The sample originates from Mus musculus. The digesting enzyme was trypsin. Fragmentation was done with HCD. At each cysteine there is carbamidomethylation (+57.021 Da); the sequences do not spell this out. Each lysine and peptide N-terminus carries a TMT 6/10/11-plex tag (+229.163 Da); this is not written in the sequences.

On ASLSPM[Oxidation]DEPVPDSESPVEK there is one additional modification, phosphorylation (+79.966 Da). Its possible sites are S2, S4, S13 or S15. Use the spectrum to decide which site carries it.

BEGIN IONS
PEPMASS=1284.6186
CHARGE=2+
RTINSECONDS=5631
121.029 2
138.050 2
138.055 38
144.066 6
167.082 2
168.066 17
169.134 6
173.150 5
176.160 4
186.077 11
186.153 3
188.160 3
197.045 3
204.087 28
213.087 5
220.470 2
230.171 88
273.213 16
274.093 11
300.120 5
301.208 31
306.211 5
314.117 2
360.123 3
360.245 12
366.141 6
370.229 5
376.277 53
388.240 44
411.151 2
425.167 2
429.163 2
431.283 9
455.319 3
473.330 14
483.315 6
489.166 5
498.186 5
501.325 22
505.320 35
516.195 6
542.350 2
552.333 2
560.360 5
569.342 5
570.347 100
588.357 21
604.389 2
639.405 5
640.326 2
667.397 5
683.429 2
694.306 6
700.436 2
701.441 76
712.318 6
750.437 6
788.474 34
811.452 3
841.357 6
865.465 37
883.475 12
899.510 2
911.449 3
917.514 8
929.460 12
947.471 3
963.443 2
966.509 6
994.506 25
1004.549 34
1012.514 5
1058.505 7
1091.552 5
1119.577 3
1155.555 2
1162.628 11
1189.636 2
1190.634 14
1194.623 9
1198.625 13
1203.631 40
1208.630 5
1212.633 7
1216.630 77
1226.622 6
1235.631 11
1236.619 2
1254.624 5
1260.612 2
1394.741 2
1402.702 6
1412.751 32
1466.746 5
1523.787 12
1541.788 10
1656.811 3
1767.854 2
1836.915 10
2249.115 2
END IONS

Position of the modification: S4. Written out: ASLS[Phospho]PM[Oxidation]DEPVPDSESPVEK. The signal assigned to b2+ at 388.240 and b3+ at 501.325 is compatible with S4 and not with S2. It is S4, and not S13, that fits y7+ at 1004.549, y9+ at 1216.630 and y11+ at 1412.751. Placement on S4 fits y5+ at 788.474, y7+ at 1004.549 and y9+ at 1216.630; placement on S15 does not.

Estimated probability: 99%
Annotation: b4-H3PO4+ at 570.347, tag ion at 230.171, y9+ at 1216.630, y4+ at 701.441, y1+ at 376.277, b2+ at 388.240, y2+ at 505.320, y5+ at 788.474, y7+ at 1004.549, y11+ at 1412.751, b1+ at 301.208, b3+ at 501.325, a1+ at 273.213, a3+ at 473.330, y9-H2O+ at 1198.625, a2+ at 360.245, b7-H3PO4+ at 929.460, y12-H2O+ at 1523.787, precursor-H3PO4++ at 1235.631, y12+ at 1541.788, y15-CH4SO+ at 1836.915, y6+ at 917.514, b8-H3PO4+ at 1058.505, b3-H2O+ at 483.315, internal PDSES at 516.195, b10-H3PO4+ at 1254.624, internal PD at 213.087, b5-H3PO4+ at 667.397, internal PDS at 300.120, internal PM[Oxidation]DE at 489.166, b2-H2O+ at 370.229, internal PM[Oxidation]D at 360.123, y13+ at 1656.811, y8+ at 1119.577, internal PDSE at 429.163, y4-H2O+ at 683.429, y11-H2O+ at 1394.741, y6-H2O+ at 899.510, y3+ at 604.389, b7-CH4SO+ at 963.443, b9-H3PO4+ at 1155.555